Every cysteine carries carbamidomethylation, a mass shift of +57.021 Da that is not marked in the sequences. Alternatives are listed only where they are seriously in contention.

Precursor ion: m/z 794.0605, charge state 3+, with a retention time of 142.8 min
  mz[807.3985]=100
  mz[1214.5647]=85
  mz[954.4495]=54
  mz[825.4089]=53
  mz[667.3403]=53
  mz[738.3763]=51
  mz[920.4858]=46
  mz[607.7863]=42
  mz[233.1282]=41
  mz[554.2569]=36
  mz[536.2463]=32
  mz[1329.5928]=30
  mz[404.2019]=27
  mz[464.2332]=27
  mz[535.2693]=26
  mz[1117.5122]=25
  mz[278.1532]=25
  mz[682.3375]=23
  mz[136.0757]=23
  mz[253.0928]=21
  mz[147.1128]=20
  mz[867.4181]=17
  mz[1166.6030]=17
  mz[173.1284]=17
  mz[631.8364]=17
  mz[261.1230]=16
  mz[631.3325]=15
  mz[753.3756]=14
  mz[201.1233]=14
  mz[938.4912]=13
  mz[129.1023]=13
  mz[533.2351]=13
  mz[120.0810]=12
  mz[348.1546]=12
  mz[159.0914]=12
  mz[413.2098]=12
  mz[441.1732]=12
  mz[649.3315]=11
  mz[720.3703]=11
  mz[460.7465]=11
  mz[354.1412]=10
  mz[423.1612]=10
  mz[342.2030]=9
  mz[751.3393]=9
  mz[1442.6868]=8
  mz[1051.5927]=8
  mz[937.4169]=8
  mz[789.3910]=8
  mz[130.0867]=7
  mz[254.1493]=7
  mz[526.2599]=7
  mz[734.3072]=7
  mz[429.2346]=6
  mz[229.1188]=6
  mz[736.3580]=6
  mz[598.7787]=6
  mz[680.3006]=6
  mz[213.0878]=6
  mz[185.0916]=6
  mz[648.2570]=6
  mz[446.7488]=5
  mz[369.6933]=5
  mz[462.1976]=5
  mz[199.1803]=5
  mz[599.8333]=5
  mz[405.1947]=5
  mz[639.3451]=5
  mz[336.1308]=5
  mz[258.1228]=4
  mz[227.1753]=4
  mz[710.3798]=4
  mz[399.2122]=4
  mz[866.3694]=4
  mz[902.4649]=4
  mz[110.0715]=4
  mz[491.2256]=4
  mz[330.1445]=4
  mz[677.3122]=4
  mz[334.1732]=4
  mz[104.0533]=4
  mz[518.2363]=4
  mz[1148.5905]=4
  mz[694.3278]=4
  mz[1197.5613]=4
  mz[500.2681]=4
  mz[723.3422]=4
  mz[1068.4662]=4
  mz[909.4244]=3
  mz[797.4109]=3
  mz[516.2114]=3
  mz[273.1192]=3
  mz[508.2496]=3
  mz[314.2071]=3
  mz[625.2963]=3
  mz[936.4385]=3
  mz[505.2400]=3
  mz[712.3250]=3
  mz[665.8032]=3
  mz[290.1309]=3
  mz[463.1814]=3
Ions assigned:
104.0533: imm M
110.0715: imm H
120.0810: imm F
129.1023: y1-H2O
130.0867: y1-NH3
136.0757: imm Y
147.1128: y1
159.0914: imm W
173.1284: int SL-CO
185.0916: int DP-CO
199.1803: int LL-CO
201.1233: int SL
213.0878: int DP
227.1753: int LL
229.1188: int LD
233.1282: int PY-CO
253.0928: b2
258.1228: int AW
261.1230: int PY
273.1192: int SNA
278.1532: y2
314.2071: int SLL
330.1445: int PYS-H2O
334.1732: b6²⁺
336.1308: b3-H2O
342.2030: int ILD
348.1546: int PYS
354.1412: b3
369.6933: b7²⁺
404.2019: b8-H2O²⁺
405.1947: int FAW
413.2098: b8²⁺
423.1612: b4-H2O
429.2346: int SILD
441.1732: b4
460.7465: b9-H2O²⁺
462.1976: int PYSN
463.1814: int DPYS
464.2332: y3
526.2599: a5
533.2351: int PYSNA
535.2693: y4
536.2463: b5-H2O
554.2569: b5
598.7787: y10-H2O²⁺
607.7863: y10²⁺
639.3451: a6
649.3315: b6-H2O
667.3403: b6
680.3006: int PYSNAF
682.3375: y5
710.3798: a7
720.3703: b7-H2O
738.3763: b7
753.3756: y6
797.4109: a8
807.3985: b8-H2O
825.4089: b8
867.4181: y7
920.4858: b9-H2O
936.4385: y8-H2O
937.4169: y8-NH3
938.4912: b9
954.4495: y8
1117.5122: y9
1148.5905: b11-H2O
1166.6030: b11
1214.5647: y10
1329.5928: y11
1442.6868: y12
Leading candidate: DHTSLLASILDPYSNAFAWMK [99%]
PTMs: none; Calculated mass: 2379.1569 Da; Protein's organism: Mus musculus; Measured neutral mass: 2379.160 Da; Residues the ladder does not order: D1-H2

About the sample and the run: Organism(s): Mus musculus. Enzyme: trypsin.